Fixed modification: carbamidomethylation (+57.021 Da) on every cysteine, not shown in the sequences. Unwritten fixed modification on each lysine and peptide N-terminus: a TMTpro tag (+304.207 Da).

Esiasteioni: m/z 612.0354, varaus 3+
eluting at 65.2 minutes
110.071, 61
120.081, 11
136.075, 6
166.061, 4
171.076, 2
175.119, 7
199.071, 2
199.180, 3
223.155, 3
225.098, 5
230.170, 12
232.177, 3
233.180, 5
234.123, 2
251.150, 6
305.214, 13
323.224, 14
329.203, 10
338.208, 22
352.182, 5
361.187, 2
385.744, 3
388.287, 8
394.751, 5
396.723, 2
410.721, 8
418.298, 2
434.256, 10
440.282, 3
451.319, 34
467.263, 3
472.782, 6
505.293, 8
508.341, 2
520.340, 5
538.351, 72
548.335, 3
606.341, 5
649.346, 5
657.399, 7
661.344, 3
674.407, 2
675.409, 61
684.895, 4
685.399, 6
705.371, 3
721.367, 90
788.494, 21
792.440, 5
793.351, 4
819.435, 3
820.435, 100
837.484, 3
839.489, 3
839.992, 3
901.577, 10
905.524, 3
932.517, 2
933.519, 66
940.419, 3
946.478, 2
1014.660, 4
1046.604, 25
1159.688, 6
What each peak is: y1 (451.32) | y2 (538.35) | y3 (675.41) | y3++ (338.21) | y4 (788.49) | y4++ (394.75) | y5 (901.58) | y6 (1014.66) | b1 (434.26) | b2 (505.29) | b3 (606.34) | b4 (721.37) | b5 (820.44) | b6 (933.52) | b7 (1046.60) | b8 (1159.69) | y2-H2O (520.34) | y3-H2O (657.40) | y3-H2O++ (329.20) | y4-H2O++ (385.74) | a5 (792.44) | a6 (905.52) | internal IH-CO (223.16) | internal HS (225.10) | internal IH (251.15) | Imm-H (110.07) | tag ion (305.21)
Call: EATDVIIIHSK
Assignment confidence: 0.99
Mods: only the fixed ones
Chemical formula: C70[13C]14H142N16[15N]4O24
Calculated monoisotopic mass: 1833.0857 Da
Precursor error: -0.7 ppm
Bond coverage: 10 of 10
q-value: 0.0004
From protein: Aminopeptidase N (ANPEP, P15144)
Neutral mass: 1833.084 Da
Order not shown by the fragments: none

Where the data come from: Sample organism: Homo sapiens. Protein cleavage by trypsin. Run on Orbitrap Exploris 480, fragmented with HCD.